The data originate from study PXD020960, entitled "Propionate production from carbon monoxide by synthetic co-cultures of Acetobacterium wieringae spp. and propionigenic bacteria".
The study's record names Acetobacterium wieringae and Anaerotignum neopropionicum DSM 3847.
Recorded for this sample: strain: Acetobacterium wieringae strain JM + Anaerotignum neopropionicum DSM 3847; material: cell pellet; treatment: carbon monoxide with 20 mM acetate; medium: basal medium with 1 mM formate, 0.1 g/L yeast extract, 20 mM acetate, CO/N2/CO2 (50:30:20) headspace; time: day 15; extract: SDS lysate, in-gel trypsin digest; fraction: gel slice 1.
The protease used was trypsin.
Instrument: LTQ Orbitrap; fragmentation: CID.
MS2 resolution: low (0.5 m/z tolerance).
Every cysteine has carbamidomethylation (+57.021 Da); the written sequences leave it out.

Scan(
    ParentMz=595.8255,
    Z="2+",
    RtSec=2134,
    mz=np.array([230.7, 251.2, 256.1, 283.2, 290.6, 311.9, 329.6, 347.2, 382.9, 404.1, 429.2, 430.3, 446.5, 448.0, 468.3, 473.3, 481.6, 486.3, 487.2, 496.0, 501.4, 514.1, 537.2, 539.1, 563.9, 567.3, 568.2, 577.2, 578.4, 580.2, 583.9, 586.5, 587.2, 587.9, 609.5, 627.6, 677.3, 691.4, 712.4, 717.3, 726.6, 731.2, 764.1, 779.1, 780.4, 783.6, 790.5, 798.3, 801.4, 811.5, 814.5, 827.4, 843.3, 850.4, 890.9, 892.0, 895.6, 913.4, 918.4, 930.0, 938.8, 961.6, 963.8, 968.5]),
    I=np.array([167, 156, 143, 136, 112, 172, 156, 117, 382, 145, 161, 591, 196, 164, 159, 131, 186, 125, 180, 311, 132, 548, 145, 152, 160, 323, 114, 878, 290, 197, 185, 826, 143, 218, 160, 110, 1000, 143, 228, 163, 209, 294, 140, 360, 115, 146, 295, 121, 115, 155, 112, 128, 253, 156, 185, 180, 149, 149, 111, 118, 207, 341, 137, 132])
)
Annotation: 473.3 -> y4 | 677.3 -> y6 +GF | 790.5 -> y7 +L | 496.0 -> y9++ +EA | 514.1 -> b5 | 913.4 -> b9-H2O | 586.5 -> parent-H2O++
Proposed sequence: EAEALGFVNLK
Estimated confidence: 90%
Formula: C54H87N13O17; Theoretical neutral mass: 1189.6343 Da; Error: +1.8 ppm; Share of listed intensity explained: 23%; Measured neutral mass: 1189.636 Da